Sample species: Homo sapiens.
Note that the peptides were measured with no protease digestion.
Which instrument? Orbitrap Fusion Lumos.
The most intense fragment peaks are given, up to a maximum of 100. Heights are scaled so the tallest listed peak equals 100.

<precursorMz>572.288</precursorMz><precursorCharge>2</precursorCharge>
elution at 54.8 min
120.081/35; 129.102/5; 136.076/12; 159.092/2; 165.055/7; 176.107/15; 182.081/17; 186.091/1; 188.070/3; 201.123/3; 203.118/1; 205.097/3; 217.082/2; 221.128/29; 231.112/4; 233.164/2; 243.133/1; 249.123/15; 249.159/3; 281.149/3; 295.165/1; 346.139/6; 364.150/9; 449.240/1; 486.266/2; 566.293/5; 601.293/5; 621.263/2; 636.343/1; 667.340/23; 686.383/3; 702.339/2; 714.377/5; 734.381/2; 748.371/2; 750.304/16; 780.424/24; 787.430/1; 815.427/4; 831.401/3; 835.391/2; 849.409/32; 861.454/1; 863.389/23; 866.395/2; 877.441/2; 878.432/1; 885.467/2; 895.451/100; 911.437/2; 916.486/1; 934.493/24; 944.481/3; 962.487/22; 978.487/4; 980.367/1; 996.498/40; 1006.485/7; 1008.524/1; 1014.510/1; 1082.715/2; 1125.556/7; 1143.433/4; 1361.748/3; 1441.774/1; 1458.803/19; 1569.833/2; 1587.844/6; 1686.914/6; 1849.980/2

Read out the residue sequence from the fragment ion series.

The neutral mass of the precursor (m/z 572.288, 2+) is 1142.561 Da.

y series read C-terminus first; origin at water plus a proton (19.018):
y1 182.081: +163.063 = Y
y2 295.165: +113.084 = L/I
y4 566.293: +271.128 = a gap, perhaps D + R
y5 667.340: +101.047 = T
y6 780.424: +113.084 = L/I
y7 895.451: +115.027 = D
y8 996.498: +101.047 = T
Interval from the last y ion to the full peptide (MH+): 147.07 = F

b series, N-terminal end first, starting from the mass of a proton (1.007):
b2 249.123: +248.116 = a gap, perhaps F + T
b3 364.150: +115.027 = D
b 734.381: +370.231 = a stretch that the mass alone does not identify
b 849.409: +115.028 = D
b 962.487: +113.078 = L/I
Gap between the last b ion and the whole peptide (MH+, less water): 163.07 = Y

Between the cleavages of b 734.381 and y 566.293, by the precursor mass: 156.10 = R

The spectrum matches FTDLTRDIY, whose calculated mass is 1142.561 Da. These steps cannot tell L from I.

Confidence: 0.99
Peak annotations: y1 (182.081) | y2 (295.165) | y4 (566.293) | y5 (667.340) | y6 (780.424) | y7 (895.451) | y8 (996.498) | b2 (249.123) | b3 (364.150) | b6 (734.381) | b7 (849.409) | b8 (962.487) | y7-H2O (877.441) | y7-NH3 (878.432) | y8-H2O (978.487) | b2-H2O (231.112) | b3-H2O (346.139) | b7-H2O (831.401) | b8-H2O (944.481) | a2 (221.128) | a8 (934.493) | int TD (217.082) | int DLTR (486.266) | imm F (120.081) | imm Y (136.076)